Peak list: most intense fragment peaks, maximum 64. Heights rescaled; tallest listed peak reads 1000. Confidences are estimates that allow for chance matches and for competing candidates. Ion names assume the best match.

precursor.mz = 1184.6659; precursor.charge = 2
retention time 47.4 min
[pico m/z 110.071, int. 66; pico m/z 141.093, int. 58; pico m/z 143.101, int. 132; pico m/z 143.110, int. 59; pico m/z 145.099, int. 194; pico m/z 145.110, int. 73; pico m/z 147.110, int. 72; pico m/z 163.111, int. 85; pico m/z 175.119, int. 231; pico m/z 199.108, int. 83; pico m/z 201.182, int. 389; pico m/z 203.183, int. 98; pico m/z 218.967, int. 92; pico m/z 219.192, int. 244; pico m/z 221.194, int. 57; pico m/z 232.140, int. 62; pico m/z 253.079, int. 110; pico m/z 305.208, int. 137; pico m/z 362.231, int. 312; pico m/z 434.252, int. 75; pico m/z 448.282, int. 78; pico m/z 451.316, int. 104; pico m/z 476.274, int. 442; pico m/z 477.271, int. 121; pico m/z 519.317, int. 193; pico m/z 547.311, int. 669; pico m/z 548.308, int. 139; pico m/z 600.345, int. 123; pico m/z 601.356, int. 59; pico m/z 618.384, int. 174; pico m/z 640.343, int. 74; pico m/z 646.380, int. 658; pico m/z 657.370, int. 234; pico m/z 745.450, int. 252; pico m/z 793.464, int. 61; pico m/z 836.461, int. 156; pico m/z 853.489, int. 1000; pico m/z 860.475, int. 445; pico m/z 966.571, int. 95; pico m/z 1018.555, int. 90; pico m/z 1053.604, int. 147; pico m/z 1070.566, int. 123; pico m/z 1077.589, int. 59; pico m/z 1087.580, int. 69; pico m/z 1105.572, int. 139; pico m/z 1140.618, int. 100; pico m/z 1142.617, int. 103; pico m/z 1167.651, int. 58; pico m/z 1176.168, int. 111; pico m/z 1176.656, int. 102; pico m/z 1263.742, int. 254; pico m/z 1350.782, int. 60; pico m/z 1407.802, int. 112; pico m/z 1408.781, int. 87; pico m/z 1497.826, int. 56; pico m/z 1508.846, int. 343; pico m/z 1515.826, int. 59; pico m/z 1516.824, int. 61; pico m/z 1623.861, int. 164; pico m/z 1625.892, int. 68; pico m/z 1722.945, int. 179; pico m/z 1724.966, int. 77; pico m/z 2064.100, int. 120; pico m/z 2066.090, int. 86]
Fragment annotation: y1 +R at 175.12, y2 +G at 232.14, y6 at 600.35, y7 +G at 657.37, y9 +PV at 853.49, y10 +I at 966.57, y11 +S at 1053.60, y13 +PI at 1263.74, y14 +S at 1350.78, y15 +G at 1407.80, y16 +T at 1508.85, y17 +D at 1623.86, y18 +V at 1722.95, b1 +[iTRAQ8plex]-G at 362.23, b2 +N at 476.27, b3 +A at 547.31, b4 +V at 646.38, b5 +V at 745.45, b6 +D at 860.48, b8 +TG at 1018.56, b9 +S at 1105.57, b13 at 1515.83, y7-NH3 at 640.34, y9-NH3 at 836.46, b9-H2O at 1087.58, b13-H2O at 1497.83, a2 at 448.28, a3 at 519.32, a4 at 618.38, a9 at 1077.59, b13 iso1 at 1516.82
Sequences that fit:
  [iTRAQ8plex]-GNAVVDTGSPISIPVGPGTLGR [firm]
PTMs: an iTRAQ 8-plex tag on the N-terminus | Chemical formula: C96[13C]7H174N29[15N]O33 | Calculated mass: 2367.3065 Da | Mass error: +4.5 ppm | Intensity explained: 66% | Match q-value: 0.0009 | Order taken from the database: P10-I11, P14-V15, P17-L20

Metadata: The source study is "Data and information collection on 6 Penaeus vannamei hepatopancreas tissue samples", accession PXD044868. This sample is of Penaeus vannamei origin. Sample details: material: hepatopancreas; treatment: white spot syndrome virus infection; time: 12 h post infection. Protein cleavage by trypsin. Run on Q Exactive HF.